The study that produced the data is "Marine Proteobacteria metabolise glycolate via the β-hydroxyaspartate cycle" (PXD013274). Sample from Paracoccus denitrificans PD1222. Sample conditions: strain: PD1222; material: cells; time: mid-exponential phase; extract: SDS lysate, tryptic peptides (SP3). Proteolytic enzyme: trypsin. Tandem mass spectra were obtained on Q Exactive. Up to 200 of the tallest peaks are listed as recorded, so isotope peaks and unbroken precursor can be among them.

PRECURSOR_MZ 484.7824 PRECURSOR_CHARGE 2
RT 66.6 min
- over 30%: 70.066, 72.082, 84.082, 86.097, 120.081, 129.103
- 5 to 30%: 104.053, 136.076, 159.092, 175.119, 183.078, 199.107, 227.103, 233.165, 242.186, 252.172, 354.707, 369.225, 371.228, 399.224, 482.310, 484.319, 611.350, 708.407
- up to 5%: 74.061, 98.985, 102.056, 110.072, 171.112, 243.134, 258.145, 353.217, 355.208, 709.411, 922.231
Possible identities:
#1 LFPELPPR, near certain
PTMs: none; Molecular formula: C47H73N11O11; Calculated mass: 967.5491 Da; Precursor error: +1.2 ppm; Bonds covered: 5 of 7; Precursor neutral mass: 967.550 Da; Order taken from the database: L1-F2
Peak annotations: 70.066: imm P | 86.097: imm L/I | 102.056: imm E | 120.081: imm F | 175.119: y(1) | 199.107: int. PE-CO | 227.103: int. PE | 233.165: a(2) | 243.134: int. EL | 354.707: y(6)++ | 355.208: y(6)++ iso1 | 369.225: y(3) | 482.310: y(4) | 611.350: y(5) | 708.407: y(6) | 709.411: y(6) iso1